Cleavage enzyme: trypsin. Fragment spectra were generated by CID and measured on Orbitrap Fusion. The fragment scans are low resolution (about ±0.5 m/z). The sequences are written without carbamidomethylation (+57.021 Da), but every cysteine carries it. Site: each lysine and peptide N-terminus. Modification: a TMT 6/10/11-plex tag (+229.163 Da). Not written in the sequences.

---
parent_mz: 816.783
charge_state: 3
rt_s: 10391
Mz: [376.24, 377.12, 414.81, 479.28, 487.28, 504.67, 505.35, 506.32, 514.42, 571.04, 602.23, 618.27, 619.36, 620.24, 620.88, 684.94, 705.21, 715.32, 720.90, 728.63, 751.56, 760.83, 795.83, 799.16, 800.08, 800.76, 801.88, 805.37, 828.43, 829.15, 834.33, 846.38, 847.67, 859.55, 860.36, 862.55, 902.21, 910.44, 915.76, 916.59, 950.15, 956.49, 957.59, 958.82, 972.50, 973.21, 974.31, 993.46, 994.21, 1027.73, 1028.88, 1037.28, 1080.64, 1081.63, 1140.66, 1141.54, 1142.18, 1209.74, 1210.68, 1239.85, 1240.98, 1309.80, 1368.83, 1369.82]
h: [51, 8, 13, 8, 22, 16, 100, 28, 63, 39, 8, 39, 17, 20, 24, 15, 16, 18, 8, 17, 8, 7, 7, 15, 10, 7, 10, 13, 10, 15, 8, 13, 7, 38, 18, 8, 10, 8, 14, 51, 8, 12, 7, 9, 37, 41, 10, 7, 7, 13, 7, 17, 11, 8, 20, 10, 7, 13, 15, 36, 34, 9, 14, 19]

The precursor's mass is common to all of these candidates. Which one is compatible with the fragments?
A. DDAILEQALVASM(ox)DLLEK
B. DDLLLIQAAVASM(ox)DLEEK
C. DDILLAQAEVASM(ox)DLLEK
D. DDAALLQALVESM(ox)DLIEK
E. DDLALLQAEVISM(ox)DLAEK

Choose D, DDAALLQALVESM(ox)DLIEK. Matched ions (b and y): 7 for A, 5 for B, 8 for C, 15 for D and 3 for E.

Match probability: 99%
Peak annotations: 376.24 y1 | 505.35 y2 | 618.27 y3 | 846.38 y5 | 993.46 y6 | 1080.64 y7 | 1209.74 y8 | 602.23 b4 | 715.32 b5 | 828.43 b6 | 956.49 b7 | 514.42 b8^2 | 1140.66 b9 | 571.04 b9^2 | 1239.85 b10 | 620.24 b10^2 | 1368.83 b11 | 684.94 b11^2 | 728.63 b12^2 | 859.55 b14^2 | 972.50 b16^2 | 1037.28 b17^2 | 487.28 y2-H2O | 801.88 b13^2 or y12-H2O^2 | 377.12 y1 iso1 | 506.32 y2 iso1 | 619.36 y3 iso1 | 957.59 b7 iso1 | 1081.63 y7 iso1 | 1141.54 b9 iso1 | 1240.98 b10 iso1